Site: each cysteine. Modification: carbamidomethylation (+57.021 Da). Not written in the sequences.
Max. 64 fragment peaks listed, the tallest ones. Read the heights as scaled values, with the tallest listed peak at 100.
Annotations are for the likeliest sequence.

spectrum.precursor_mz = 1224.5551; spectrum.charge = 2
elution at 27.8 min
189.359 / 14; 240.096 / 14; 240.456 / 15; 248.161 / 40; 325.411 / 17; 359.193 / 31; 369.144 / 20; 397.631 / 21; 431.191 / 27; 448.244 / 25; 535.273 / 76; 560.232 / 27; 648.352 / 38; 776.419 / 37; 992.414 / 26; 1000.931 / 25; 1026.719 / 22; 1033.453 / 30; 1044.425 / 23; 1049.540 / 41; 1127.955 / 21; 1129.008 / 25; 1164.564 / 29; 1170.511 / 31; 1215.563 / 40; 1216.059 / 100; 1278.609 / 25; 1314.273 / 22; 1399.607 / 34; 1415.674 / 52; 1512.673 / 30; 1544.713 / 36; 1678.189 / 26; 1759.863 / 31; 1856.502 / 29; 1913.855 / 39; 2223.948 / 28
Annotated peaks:
248.161: y2 +TK
448.244: y4 +AE
535.273: y5 +S
648.352: y6 +L
776.419: y7 +Q
1049.540: y9 +LC
1164.564: y10 +D
1278.609: y11 +N
1415.674: y12 +H
1544.713: y13 +E
1759.863: y15 +SK
431.191: b4
560.232: b5 +E
1033.453: b9
1170.511: b10 +H
1399.607: b12 +ND
1512.673: b13 +L
1913.855: b16 +CQL
1000.931: b17 2+ +S
359.193: y3-H2O
1129.008: y19-NH3 2+
992.414: b17-NH3 2+
1215.563: precursor-H2O 2+
1216.059: precursor-NH3 2+
Call: SSQQEESKEHNDLCQLSAETK (high, 99%)
Mods: only the fixed ones; Molecular formula: C97H158N30O42S; Calculated mass: 2447.0871 Da; Explained intensity: 77%; Observed mass: 2447.096 Da; Residues the ladder does not order: S1-Q4, S7-K8, A18-E19, T20-K21

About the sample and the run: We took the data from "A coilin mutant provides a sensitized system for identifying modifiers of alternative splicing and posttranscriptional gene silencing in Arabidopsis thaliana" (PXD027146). Organism of origin: Arabidopsis thaliana. Experimental condition: strain: Col-0; material: seedlings; time: 2 weeks old. The digest was prepared with trypsin. For these measurements the instrument was Q Exactive and fragmentation was done by HCD.